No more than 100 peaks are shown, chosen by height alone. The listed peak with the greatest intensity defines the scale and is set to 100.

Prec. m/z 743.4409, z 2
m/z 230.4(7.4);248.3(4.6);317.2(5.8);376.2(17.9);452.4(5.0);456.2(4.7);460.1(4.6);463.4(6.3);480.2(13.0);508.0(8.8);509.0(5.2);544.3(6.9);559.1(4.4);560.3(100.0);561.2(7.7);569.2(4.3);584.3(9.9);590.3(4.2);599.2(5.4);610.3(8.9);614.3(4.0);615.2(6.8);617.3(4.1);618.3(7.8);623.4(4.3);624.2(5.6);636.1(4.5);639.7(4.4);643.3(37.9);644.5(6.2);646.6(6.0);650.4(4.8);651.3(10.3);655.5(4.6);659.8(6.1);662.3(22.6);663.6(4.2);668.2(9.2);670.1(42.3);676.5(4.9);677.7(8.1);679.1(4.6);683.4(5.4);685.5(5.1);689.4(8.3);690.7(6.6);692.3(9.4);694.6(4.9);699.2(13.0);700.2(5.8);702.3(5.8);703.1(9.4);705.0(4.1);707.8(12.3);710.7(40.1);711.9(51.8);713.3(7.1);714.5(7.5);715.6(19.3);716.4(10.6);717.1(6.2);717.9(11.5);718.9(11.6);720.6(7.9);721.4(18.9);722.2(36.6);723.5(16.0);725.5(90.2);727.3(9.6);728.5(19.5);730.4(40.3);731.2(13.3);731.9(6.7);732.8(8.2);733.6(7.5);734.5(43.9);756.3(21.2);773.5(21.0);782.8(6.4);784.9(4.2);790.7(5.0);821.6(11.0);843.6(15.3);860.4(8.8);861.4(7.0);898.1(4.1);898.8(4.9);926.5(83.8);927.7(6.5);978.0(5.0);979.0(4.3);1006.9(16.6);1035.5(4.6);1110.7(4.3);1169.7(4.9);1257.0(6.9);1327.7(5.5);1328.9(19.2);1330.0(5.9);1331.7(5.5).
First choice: [+229.1629]-SYYLK[+42.0106]PSK[+229.1629]
Chance of being right: 0.99
Runners-up: nothing close
Modified residues: a TMT 6/10/11-plex tag on the N-terminus, acetylation on K5 and a TMT 6/10/11-plex tag on K8; Chemical formula: C65[13C]8H114N12[15N]2O18; Theoretical neutral mass: 1484.8645 Da; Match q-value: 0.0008; Protein's organism: Homo sapiens; Measured neutral mass: 1484.867 Da
Ions assigned:
y1	376.2
y3	560.3
y4	730.4
y5	843.6
y7	1169.7
b1	317.2
b2	480.2
b3	643.3
b4	756.3
b5	926.5
y4-NH3	713.3
a3	615.2
precursor-H2O 2+	734.5
y3 isotope	561.2
y4 isotope	731.2

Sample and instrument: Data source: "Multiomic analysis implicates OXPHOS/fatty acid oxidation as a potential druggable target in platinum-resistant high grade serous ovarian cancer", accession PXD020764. Species: Homo sapiens. Sample details: material: cells; health: high grade serous ovarian cancer; extract: acetyl-lysine peptide enrichment (acetylome); multiplexed conditions: cell line pairs (platinum-sensitive and resistant), carboplatin 8 h, 24 h or vehicle, plus bridge channel. Proteins were cut into peptides with trypsin. Instrument: Orbitrap Fusion, CID. Fragments were measured at unit resolution, so match them within 0.5 m/z.